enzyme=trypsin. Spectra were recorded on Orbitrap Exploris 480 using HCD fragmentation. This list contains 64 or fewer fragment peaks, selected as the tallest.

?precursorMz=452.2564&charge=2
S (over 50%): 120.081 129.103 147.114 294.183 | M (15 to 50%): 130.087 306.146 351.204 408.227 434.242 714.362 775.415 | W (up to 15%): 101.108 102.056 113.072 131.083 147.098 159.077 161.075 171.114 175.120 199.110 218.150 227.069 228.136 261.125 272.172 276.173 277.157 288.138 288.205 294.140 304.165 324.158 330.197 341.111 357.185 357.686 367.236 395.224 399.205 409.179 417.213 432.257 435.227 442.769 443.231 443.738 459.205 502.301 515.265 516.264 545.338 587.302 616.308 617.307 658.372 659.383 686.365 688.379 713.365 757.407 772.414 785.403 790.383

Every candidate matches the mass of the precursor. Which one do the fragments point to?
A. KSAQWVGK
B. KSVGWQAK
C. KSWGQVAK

C. A count of matched b and y ions gives 4 for A, 6 for B and 8 for C.

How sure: probable, 90%
Interpreted peaks: 101.108 = a1; 129.103 = y1-H2O; 130.087 = y1-NH3; 147.114 = y1; 199.110 = b2-NH3; 218.150 = y2; 443.738 = prec-NH3^2; 459.205 = internal SWGQ; 502.301 = y5; 587.302 = b5; 658.372 = a6; 686.365 = b6; 688.379 = y6; 757.407 = b7; 775.415 = y7